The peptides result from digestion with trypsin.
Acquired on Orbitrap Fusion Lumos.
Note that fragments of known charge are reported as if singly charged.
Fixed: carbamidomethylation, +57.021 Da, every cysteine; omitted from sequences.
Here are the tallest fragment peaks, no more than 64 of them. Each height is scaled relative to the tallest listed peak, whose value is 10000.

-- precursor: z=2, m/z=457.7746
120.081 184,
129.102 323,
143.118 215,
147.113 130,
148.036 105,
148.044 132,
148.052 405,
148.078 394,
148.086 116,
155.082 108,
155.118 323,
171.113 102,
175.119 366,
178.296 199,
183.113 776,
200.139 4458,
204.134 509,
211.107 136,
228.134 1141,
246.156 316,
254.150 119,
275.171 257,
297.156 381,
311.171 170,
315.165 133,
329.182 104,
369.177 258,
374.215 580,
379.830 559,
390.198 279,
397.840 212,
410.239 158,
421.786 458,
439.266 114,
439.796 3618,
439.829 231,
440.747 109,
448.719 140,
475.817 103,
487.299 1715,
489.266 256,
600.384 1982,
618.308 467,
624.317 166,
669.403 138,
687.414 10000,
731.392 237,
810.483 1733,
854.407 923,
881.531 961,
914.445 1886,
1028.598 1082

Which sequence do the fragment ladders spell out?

With a charge of 2+, the precursor at m/z 457.7746 amounts to 913.535 Da as a neutral molecule.

We read the y series from the C-terminus, starting from water plus a proton (19.018):
y1 175.119: +156.101 = R
y2 246.156: +71.037 = A
y3 374.215: +128.059 = Q
y4 487.299: +113.084 = L/I
y5 600.384: +113.085 = L/I
y6 687.414: +87.030 = S
Last y -> MH+ (whole peptide): 227.13 = possibly A + R, or L/I + N, or Q + V (order not shown)

b series, N-terminal end first, starting from the mass of a proton (1.007):
b2 228.134: +227.127 = possibly A + R, or L/I + N, or Q + V (order not shown)
b3 315.165: +87.031 = S

Combined: <gap 227.127>SLLQAR. These steps give only the mass of each gap. Leu and Ile weigh the same, so both are written L.

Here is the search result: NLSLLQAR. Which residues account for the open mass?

227.127 Da is NL, whose residues add up to 227.127.
Peptide mass: 913.535 Da (calculated).

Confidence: 99%
Peaks accounted for:
* 687.414 = y6
* 200.139 = a2
* 600.384 = y5
* 487.299 = y4
* 228.134 = b2
* 374.215 = y3
* 297.156 = b3-H2O
* 175.119 = y1
* 246.156 = y2
* 410.239 = b4-H2O
* 211.107 = b2-NH3
* 315.165 = b3